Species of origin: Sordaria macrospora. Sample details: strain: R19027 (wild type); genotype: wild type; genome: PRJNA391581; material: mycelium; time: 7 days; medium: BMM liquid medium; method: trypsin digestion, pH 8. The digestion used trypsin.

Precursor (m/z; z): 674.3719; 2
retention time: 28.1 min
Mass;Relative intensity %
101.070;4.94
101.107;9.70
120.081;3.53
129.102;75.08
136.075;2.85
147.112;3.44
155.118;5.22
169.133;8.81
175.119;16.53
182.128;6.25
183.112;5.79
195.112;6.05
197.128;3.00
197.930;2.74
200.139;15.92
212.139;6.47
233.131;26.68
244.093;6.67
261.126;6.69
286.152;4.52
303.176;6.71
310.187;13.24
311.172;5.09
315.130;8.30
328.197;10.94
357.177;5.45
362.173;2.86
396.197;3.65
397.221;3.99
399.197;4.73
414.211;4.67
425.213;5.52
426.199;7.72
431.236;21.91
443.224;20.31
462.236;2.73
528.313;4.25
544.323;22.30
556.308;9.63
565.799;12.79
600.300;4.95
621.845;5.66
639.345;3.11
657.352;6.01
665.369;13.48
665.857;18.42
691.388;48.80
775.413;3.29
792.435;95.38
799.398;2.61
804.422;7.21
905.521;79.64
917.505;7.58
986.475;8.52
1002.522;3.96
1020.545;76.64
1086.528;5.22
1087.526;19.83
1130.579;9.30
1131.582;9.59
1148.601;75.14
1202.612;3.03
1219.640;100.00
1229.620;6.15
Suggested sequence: KAQDLTFIQQR
Reliability: high
Calculated monoisotopic mass: 1346.7306 Da
Precursor error: -1.0 ppm
Source protein: Uncharacterized protein (SMACR_02309, A0A8S8ZVT0)
Residues: 318-328
Neutral mass: 1346.729 Da
Order taken from the database: none
Peak identities: y10 = 1219.640; y6 = 792.435; y7 = 905.521; y8 = 1020.545; y9 = 1148.601; y5 = 691.388; y4 = 544.323; y3 = 431.236; b4 = 443.224; precursor-NH3²⁺ = 665.857; y1 = 175.119; b2 = 200.139; precursor-H2O²⁺ = 665.369; b3-H2O = 310.187; y9-H2O²⁺ = 565.799; b3 = 328.197; a1 = 101.107; b5 = 556.308; y9-NH3 = 1131.582; internal-AQD = 315.130; b4-NH3 = 426.199; b8 = 917.505; b7 = 804.422; y2 = 303.176; internal-QD = 244.093; b2-H2O = 182.128; b6 = 657.352; b2-NH3 = 183.112; b4-H2O = 425.213; internal-QDL = 357.177; b3-NH3 = 311.172; imm Q = 101.070; y3-NH3 = 414.211; y2-NH3 = 286.152; a5 = 528.313; imm F = 120.081; y6-NH3 = 775.413; b6-H2O = 639.345; y10-NH3 = 1202.612